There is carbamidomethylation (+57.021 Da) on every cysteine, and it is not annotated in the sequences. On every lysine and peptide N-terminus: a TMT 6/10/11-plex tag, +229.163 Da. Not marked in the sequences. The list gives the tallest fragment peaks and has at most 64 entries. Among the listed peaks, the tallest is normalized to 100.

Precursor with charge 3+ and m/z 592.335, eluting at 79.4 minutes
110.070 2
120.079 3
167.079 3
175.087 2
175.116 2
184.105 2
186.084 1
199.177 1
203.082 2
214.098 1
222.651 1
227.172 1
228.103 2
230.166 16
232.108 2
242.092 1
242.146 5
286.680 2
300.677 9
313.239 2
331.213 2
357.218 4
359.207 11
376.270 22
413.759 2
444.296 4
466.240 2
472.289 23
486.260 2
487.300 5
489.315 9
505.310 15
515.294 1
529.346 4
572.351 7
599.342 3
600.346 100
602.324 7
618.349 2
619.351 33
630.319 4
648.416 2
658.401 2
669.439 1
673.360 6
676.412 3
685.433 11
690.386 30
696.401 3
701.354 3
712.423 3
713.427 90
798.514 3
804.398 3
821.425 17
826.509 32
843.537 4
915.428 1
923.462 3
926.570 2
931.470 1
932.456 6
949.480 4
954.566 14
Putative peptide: EIQLLQMANEK
Reliability: 99%
Lower-ranked matches: none close
Matched intensity: 85%; Backbone bonds with an ion: 10 of 10; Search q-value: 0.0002; Stretches of unproven order: none
Fragment ions:
175.087 MA-CO internal
186.084 AN internal
199.177 LL-CO internal
203.082 MA internal
227.172 LL internal
230.166 tag ion
242.146 IQ internal
331.213 a(1)+
359.207 b(1)+
376.270 y(1)+
444.296 a(2)+
466.240 y(6)-H2O++
472.289 b(2)+
487.300 y(2)-H2O+
505.310 y(2)+
572.351 a(3)+
600.346 b(3)+
602.324 y(3)-NH3+
619.351 y(3)+
673.360 y(4)-NH3+
685.433 a(4)+
690.386 y(4)+
696.401 b(4)-NH3+
713.427 b(4)+
798.514 a(5)+
804.398 y(5)-NH3+
821.425 y(5)+
826.509 b(5)+
926.570 a(6)+
931.470 y(6)-H2O+
932.456 y(6)-NH3+
949.480 y(6)+
954.566 b(6)+

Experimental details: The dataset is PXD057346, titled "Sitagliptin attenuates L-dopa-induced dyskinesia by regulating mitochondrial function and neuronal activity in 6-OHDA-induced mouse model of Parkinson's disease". Sample: Mus musculus. Striatal proteins digested on S-Trap with trypsin/LysC, TMT 11-plex labelled, pooled, high-pH reversed-phase fractionated into 24 fractions; nanoLC on C18 with Orbitrap Exploris 240 plus FAIMS Pro (CV -45/-60), HCD MS/MS. Recorded for this sample: run type: fraction series; material: striatum; mixed conditions: vehicle + L-dopa and sitagliptin + L-dopa; fraction: fraction 05. The digest was prepared with trypsin. Acquired on Orbitrap Exploris 240 with HCD.